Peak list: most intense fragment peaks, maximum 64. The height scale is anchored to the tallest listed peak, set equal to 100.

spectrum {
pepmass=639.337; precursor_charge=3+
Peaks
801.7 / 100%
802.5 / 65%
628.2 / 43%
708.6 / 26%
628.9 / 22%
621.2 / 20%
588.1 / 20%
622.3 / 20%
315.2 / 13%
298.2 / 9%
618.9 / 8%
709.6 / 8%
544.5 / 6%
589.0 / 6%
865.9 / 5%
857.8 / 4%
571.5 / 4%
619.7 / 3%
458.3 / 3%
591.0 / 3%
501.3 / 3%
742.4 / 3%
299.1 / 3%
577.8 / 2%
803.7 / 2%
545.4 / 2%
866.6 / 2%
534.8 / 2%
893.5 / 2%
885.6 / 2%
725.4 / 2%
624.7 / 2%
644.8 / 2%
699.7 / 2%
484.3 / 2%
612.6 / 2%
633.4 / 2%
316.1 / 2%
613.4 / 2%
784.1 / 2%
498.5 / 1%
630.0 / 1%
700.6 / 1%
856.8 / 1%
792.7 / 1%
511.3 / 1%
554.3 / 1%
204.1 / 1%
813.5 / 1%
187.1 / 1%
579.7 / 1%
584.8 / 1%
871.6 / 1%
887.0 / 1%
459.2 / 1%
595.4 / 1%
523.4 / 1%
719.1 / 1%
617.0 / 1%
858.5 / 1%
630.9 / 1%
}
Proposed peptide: WQWQLSGDNFRPLLR (very strong, 99%)
Modifications: none
Formula: C89H130N26O22
Monoisotopic mass: 1914.9853 Da
Matched intensity: 40%
Bond coverage: 5 of 14
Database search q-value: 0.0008
Protein match: Glycoside-hydrolase family GH114 TIM-barrel domain-containing protein (CHLRE_06g307650v5, A0A2K3DRG0)
Peak identities:
* 298.2 = b(2)-17
* 315.2 = b(2)
* 458.3 = y(7)^2
* 501.3 = b(3)
* 544.5 = y(9)^2
* 588.1 = y(10)^2
* 708.6 = y(12)^2
* 742.4 = b(5)
* 801.7 = y(13)^2

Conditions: This one is from Chlamydomonas reinhardtii. Co-fractionation mass spectrometry (CF-MS) of Chlamydomonas reinhardtii native protein extracts, used to find conserved plant protein complexes. Whole-organism extract of strain UTEX 90 was separated by size exclusion and by ion exchange chromatography. An attempted nuclear extract of the cell-wall-less strain UTEX 2337 was separated by size exclusion. Each fraction was analysed by LC-MS/MS. Sample conditions: run type: fraction series; strain: UTEX 2337 (cell wall-less); material: whole cells; extract: nuclear extract (CelLytic PN kit); method: size exclusion fractionation (BioSep-SEC-s4000), Orbitrap Fusion; fraction: 27. The sample was digested using trypsin. Fragment masses are of low resolution, good to about 0.5 m/z.